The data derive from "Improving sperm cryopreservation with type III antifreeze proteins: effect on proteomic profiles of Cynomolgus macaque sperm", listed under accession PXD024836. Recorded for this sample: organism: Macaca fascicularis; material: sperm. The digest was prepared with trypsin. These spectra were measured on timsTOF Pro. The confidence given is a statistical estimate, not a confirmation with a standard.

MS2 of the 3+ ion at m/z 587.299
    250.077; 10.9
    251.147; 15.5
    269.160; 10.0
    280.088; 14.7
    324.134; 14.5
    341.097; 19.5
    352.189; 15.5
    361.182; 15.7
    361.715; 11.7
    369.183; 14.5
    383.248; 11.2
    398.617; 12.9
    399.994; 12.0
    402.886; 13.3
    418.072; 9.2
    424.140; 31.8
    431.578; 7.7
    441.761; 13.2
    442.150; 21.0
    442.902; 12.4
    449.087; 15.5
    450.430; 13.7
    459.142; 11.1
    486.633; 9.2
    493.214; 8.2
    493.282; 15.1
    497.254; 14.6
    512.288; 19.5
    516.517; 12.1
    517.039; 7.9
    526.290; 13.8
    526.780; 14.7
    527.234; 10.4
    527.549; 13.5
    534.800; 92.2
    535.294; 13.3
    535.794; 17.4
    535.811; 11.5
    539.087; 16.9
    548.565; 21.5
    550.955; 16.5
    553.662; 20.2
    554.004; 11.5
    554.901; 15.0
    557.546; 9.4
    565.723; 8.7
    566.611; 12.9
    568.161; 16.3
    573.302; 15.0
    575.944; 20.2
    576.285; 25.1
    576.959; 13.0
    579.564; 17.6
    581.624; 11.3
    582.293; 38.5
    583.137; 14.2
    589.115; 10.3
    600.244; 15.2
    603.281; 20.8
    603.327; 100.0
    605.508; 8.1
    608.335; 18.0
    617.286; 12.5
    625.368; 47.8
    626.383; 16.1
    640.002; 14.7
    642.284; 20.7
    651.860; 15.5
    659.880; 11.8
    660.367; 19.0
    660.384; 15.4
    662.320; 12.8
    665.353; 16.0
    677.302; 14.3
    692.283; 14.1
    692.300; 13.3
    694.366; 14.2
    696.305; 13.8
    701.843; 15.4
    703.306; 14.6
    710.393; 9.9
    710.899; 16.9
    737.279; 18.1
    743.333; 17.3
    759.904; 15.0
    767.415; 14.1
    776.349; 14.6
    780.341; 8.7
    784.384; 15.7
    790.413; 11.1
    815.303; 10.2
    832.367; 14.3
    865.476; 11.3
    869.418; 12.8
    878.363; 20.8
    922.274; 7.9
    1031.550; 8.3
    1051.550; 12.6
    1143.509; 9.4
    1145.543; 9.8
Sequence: [Glu->pyro-Glu]-EDNTIHWTRPQKPR [leaning, 75%]; or something unlisted [doubtful, 25%]
Neutral mass: 1758.875 Da
Fragment assignments:
424.140 b4-18
441.761 y7^2
442.150 b4
526.290 y8-17^2
534.800 y8^2
581.624 precursor-17^3
603.327 y9^2
608.335 y5-17
625.368 y5
692.300 b6
710.393 y11^2
710.899 y11^2 M+1
767.415 y12^2
784.384 b13-18^2
878.363 b7